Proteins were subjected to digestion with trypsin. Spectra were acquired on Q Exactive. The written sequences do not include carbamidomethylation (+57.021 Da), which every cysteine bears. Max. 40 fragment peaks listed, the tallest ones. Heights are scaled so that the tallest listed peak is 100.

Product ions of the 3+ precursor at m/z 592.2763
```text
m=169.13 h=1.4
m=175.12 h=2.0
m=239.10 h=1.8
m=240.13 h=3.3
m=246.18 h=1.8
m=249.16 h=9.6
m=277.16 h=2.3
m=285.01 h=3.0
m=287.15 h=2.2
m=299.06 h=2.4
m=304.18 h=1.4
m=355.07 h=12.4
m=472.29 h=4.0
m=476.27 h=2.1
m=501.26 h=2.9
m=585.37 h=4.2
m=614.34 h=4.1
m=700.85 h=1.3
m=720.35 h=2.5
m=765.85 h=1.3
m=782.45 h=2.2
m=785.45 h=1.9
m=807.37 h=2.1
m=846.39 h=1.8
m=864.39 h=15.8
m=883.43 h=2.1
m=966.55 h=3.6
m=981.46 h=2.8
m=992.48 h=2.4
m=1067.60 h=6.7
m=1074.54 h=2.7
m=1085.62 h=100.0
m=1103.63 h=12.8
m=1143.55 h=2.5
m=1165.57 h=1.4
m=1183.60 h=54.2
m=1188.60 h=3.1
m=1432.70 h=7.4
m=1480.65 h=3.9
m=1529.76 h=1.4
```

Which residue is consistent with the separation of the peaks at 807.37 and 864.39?
The two peaks differ by 57.02; this matches glycine (G), residue mass 57.02.

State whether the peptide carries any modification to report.
Yes, list phosphorylation on S5.

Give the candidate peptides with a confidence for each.
YLEKS(ph)PLGSEDTEVK
Certainty: high

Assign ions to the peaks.
246.18 is y2+ | 476.27 is y4+ | 720.35 is y6+ | 807.37 is y7+ | 864.39 is y8+ | 1074.54 is y10+ | 277.16 is b2+ | 287.15 is y5-H2O++ | 846.39 is y8-H2O+ | 1143.55 is y11-H3PO4+ | 1480.65 is y13-H2O+ | 700.85 is y13-H3PO4++ | 249.16 is a2+